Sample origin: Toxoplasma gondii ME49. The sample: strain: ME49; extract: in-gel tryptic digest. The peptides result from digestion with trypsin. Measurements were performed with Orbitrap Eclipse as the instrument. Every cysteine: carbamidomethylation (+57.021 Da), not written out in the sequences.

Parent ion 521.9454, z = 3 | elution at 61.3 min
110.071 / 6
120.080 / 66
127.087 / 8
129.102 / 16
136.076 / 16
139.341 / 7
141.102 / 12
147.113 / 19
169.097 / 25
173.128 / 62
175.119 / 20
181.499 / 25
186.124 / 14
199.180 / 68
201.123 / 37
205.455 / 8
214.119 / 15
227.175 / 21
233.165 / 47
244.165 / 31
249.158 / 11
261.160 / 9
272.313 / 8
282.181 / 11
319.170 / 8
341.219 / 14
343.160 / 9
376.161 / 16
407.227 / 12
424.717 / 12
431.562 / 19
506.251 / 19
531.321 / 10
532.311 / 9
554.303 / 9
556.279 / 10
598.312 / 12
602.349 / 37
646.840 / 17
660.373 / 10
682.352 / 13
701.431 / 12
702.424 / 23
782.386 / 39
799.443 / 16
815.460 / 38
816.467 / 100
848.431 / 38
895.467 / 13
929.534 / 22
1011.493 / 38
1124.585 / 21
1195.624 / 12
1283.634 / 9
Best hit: SLAPALYGMEEVKR, probability 99%
Mods: none
Molecular formula: C69H114N18O21S
Calculated monoisotopic mass: 1562.8127 Da
Explained intensity: 34%
Backbone bonds with an ion: 9 of 13
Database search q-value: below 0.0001
Species: Toxoplasma gondii
Observed mass: 1562.814 Da
Order taken from the database: S1-L2, G8-M9, E11-K13
Interpreted peaks: 136.076 is imm. Y, 173.128 is a2+, 175.119 is y1+, 201.123 is b2+, 244.165 is a3+, 282.181 is int LAP, 424.717 is y7++, 431.562 is y11+++, 506.251 is y8++, 531.321 is y4+, 598.312 is y10++, 646.840 is y11++, 660.373 is y5+, 682.352 is y12++, 848.431 is y7+, 1011.493 is y8+, 1124.585 is y9+, 1195.624 is y10+